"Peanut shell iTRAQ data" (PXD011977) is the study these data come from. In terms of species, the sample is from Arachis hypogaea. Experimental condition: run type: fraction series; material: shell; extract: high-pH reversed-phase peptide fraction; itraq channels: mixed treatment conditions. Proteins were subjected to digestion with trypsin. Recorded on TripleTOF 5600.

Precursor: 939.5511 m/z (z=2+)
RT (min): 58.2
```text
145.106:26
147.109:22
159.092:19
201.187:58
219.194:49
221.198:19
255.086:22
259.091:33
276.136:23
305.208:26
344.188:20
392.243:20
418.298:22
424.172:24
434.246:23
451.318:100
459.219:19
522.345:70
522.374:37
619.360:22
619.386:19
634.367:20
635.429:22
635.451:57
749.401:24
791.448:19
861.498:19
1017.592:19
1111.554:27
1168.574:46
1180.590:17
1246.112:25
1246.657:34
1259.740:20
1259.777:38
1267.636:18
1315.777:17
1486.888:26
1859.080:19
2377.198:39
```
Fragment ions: b1 at 392.243 | b3 at 619.360 | y6 at 791.448 | b5 at 861.498 | y8 at 1017.592 | y10 at 1259.740 | b9 at 1315.777 | y12 at 1486.888
Likeliest peptide: (+304.21)-SQVLELLEVIQFR
ID confidence: 0.90
Mods: an iTRAQ 8-plex tag on the N-terminus; Precursor error: -2.8 ppm; Matched intensity: 14%; Backbone bonds with an ion: 5 of 12